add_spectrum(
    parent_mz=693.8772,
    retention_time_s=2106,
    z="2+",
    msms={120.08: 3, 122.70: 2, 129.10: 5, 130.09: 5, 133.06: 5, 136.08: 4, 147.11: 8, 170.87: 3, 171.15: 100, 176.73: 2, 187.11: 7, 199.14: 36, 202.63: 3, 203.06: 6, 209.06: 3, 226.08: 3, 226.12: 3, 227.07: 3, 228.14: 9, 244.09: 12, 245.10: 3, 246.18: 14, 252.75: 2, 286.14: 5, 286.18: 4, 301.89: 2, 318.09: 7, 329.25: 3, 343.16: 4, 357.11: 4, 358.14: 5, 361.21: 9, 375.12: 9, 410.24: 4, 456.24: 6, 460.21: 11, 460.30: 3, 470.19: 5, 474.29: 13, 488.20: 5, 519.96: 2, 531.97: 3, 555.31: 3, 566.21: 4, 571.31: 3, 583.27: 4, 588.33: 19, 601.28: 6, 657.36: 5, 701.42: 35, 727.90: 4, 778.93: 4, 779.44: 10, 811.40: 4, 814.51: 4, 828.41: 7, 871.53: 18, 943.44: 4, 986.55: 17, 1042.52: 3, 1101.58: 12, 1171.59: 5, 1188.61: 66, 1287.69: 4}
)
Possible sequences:
1. VVSDDGILNLDVK (prob. 0.99)
Modifications: none
Monoisotopic mass: 1385.7402 Da
Error: -0.3 ppm
Explained intensity: 73%
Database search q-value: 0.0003
Measured neutral mass: 1385.740 Da
Peak identities:
147.11  y_1
246.18  y_2
361.21  y_3
474.29  y_4
588.33  y_5
701.42  y_6
814.51  y_7
871.53  y_8
986.55  y_9
1101.58  y_10
1188.61  y_11
1287.69  y_12
199.14  b_2
286.18  b_3
129.10  y_1-H2O
130.09  y_1-NH3
571.31  y_5-NH3
1171.59  y_11-NH3
171.15  a_2
187.11  int(VS)
203.06  int(SD)
228.14  int(LN)
318.09  int(SDD)
343.16  int(NLD)
375.12  int(SDDG)
456.24  int(LNLD)

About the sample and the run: The digestion used trypsin. The peptide ions were fragmented by HCD; the mass spectrometer was Q Exactive HF.